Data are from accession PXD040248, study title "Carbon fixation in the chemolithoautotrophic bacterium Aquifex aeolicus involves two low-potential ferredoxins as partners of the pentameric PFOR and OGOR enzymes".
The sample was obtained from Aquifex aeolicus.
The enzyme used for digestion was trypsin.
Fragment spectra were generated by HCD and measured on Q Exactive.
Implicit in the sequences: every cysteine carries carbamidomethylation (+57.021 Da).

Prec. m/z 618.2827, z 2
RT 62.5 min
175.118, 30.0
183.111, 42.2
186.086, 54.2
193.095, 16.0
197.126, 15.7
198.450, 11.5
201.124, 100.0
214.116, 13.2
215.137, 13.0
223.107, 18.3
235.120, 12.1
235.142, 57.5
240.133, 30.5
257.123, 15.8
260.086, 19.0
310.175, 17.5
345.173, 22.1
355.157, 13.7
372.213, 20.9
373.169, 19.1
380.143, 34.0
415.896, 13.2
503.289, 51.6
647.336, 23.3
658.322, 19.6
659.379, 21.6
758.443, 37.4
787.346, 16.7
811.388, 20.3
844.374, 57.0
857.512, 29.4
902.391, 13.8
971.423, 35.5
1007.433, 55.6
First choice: EVYGENAYYK (99%)
Formula: C57H78N12O19 | Calculated monoisotopic mass: 1234.5506 Da | Intensity explained: 27% | Bond coverage: 5 of 9 | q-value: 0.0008 | Source protein: Putative outer membrane protein assembly factor BamD (bamD, O67310) | Residues: 286-295 | Species: Aquifex aeolicus | Order taken from the database: E1-V2, N6-Y8, Y9-K10
Assigned peaks:
ion	m/z
y2	310.175
y5	658.322
y6	787.346
y7	844.374
y8	1007.433
a2	201.124